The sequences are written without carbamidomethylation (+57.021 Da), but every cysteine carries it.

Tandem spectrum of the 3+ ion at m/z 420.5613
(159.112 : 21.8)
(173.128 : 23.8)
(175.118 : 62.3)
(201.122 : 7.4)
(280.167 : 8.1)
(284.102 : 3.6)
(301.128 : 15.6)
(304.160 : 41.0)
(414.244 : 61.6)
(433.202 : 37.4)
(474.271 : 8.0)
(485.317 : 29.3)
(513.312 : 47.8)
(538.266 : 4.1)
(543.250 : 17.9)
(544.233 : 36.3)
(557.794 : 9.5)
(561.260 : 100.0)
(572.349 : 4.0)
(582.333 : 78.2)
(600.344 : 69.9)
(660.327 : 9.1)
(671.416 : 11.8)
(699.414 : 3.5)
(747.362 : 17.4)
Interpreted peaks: 175.118 = y1 | 304.160 = y2 | 433.202 = y3 | 561.260 = y4 | 660.327 = y5 | 747.362 = y6 | 414.244 = b4 | 513.312 = b5 | 600.344 = b6 | 699.414 = b7 | 543.250 = y4-H2O | 544.233 = y4-NH3 | 582.333 = b6-H2O | 485.317 = a5 | 572.349 = a6 | 671.416 = a7 | 173.128 = internal VT-CO | 201.122 = internal VT
Top hit: RVTGVSVQEQ(+0.98)R, confident
Modified residues: deamidation on Q10; Precursor error: -0.7 ppm; Share of listed intensity explained: 90%; Bond coverage: 7 of 10; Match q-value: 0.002

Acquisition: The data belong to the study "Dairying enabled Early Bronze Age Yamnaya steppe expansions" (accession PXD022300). Experimental condition: organism: Homo sapiens; material: dental calculus (ancient). Digestion protease: trypsin. Mass spectrometer used: Q Exactive HF.